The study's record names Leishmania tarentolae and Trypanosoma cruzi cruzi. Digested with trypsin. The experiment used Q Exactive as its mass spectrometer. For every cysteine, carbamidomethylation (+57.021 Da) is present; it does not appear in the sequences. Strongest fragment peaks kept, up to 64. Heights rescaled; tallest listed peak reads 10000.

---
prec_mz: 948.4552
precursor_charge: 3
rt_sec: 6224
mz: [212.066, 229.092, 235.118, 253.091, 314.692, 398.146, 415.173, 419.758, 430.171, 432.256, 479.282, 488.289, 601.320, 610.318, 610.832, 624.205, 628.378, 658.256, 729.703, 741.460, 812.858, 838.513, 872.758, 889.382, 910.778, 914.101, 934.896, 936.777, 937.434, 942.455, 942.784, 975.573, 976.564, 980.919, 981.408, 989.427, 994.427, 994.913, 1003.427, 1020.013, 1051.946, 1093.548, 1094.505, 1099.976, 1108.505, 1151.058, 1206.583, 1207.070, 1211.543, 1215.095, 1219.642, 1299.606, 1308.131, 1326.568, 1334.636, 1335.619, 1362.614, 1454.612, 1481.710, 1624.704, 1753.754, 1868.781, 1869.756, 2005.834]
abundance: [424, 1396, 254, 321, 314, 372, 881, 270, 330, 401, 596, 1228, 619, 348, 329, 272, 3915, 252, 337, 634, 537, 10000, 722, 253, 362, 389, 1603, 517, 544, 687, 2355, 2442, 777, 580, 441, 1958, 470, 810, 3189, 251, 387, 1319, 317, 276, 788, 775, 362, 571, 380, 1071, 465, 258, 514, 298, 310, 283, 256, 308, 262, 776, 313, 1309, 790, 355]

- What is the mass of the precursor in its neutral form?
  Subtract 1.00728 from the m/z and multiply the result by 3: 2842.344 Da.

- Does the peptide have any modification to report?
  Negative.

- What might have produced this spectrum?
  NNWQDFSGRKEFDEDHPLPVVASR
Confidence: near certain, 99%

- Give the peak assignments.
  212.066: b2-NH3; 229.092: b2; 235.118: internal HP; 253.091: internal DH; 314.692: y6(2+); 398.146: b3-NH3; 415.173: b3; 419.758: y8(2+); 430.171: internal WQD; 432.256: y4; 479.282: y9-H2O(2+); 488.289: y9(2+); 601.320: y11-H2O(2+); 610.318: y11(2+); 628.378: y6; 658.256: b5; 741.460: y7; 812.858: b13(2+); 838.513: y8; 934.896: b15(2+); 942.455: p-H2O(3+); 942.784: p-NH3(3+); 975.573: y9; 994.427: b16-H2O(2+); 994.913: b16-NH3(2+); 1003.427: b16(2+); 1020.013: y18(2+); 1051.946: b17(2+); 1093.548: y19(2+); 1099.976: b18-NH3(2+); 1108.505: b18(2+); 1151.058: y20(2+); 1206.583: y21-NH3(2+); 1215.095: y21(2+); 1219.642: y11; 1299.606: y22-NH3(2+); 1308.131: y22(2+); 1362.614: b11; 1624.704: b13; 1753.754: b14; 1868.781: b15; 2005.834: b16

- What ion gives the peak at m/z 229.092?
  m/z 229.092 is labelled b2, which refers to the first 2 residues (NN), charge 1+.

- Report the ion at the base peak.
  Peak at m/z 838.513, assigned y8: the last 8 residues (PLPVVASR), charge 1+.